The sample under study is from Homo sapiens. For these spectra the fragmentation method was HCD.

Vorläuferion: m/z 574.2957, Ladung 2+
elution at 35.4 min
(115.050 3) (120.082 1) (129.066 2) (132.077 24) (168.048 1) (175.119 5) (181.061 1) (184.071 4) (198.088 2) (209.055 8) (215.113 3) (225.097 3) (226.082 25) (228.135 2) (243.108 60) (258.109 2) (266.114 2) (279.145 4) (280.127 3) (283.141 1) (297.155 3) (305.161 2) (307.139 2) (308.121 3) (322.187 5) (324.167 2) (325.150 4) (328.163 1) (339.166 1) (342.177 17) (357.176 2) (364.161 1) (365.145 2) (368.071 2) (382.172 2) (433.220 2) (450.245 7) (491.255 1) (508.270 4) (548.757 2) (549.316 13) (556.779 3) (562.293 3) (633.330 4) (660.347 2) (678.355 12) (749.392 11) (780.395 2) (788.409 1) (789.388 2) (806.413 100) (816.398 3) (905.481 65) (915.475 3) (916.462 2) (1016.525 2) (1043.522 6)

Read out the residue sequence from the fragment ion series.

The precursor at m/z 574.2957 with charge 2+ has a neutral mass of 1146.577 Da.

y series, reading in from the C-terminus, initial value water plus a proton (19.018):
y1 175.119: +156.101 = R
y2 322.187: +147.068 = F
y3 450.245: +128.058 = Q
y4 549.316: +99.071 = V
y5 678.355: +129.039 = E
y6 749.392: +71.037 = A
y7 806.413: +57.021 = G
y8 905.481: +99.068 = V
Remaining mass between the last y ion and MH+: 242.10 = a gap (could be N + Q, in either order)

b series, N-terminal end first, starting from the mass of a proton (1.007):
b2 243.108: +242.101 = a gap (could be N + Q, in either order)
b3 342.177: +99.069 = V

From these steps alone: (242.101 Da)VGAEVQFR.

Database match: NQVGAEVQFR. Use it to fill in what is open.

242.101: NQ, 242.102 by calculation
Its calculated mass is 1146.578 Da, and the precursor gives 1146.577.

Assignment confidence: 99%
Identified fragments:
806.413 y7
905.481 y8
243.108 b2
226.082 b2-NH3
342.177 b3
549.316 y4
678.355 y5
749.392 y6
450.245 y3
175.119 y1
322.187 y2
325.150 b3-NH3
508.270 y9-H2O^2+
215.113 a2
225.097 b2-H2O
357.176 EVQ internal
789.388 y7-NH3
433.220 y3-NH3
660.347 y5-H2O
258.109 GAE internal
324.167 b3-H2O
305.161 y2-NH3
129.066 GA internal
382.172 b4-NH3
228.135 QV internal
788.409 y7-H2O
339.166 EVQ-H2O internal
120.082 imm F